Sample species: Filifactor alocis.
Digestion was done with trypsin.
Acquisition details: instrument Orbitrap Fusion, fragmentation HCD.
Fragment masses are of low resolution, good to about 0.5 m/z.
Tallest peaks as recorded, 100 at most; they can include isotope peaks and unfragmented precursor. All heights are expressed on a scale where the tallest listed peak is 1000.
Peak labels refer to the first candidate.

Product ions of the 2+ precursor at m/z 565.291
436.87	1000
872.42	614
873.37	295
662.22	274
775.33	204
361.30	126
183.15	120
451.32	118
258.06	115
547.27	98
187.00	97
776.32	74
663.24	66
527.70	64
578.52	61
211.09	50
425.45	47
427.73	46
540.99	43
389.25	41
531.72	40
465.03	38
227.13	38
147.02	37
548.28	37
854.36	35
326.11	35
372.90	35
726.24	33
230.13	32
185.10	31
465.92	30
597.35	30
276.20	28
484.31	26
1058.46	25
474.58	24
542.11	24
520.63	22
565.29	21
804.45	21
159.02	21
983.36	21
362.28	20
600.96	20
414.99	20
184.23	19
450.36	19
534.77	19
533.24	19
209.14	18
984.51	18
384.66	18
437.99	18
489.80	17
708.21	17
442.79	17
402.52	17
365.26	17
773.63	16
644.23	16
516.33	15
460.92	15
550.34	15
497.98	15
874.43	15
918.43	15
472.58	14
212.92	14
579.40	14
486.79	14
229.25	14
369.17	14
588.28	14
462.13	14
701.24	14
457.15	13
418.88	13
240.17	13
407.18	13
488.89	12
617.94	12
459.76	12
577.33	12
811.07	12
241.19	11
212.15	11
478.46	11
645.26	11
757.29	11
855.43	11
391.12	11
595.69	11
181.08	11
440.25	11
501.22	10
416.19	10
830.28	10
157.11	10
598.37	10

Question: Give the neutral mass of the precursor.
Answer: M = (m/z − 1.00728) × 2 = 1128.567 Da.

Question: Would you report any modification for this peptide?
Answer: The answer is no.

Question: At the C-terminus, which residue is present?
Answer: K = lysine.

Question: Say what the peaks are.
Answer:
| m/z | ion |
|---|---|
| 147.02 | y1 +K |
| 276.20 | y2 +E |
| 389.25 | y3 +I |
| 547.27 | y5 +GT |
| 662.22 | y6 +D |
| 775.33 | y7 +L |
| 872.42 | y8 +P |
| 436.87 | y8^2 |
| 1058.46 | y10 +GE |
| 258.06 | b3 +AGE |
| 854.36 | b9 |
| 230.13 | a3 |
| 548.28 | y5 M+1 |
| 663.24 | y6 M+1 |
| 776.32 | y7 M+1 |
| 873.37 | y8 M+1 |

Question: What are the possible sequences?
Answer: {"AGEPLDGTIEK": "99%"}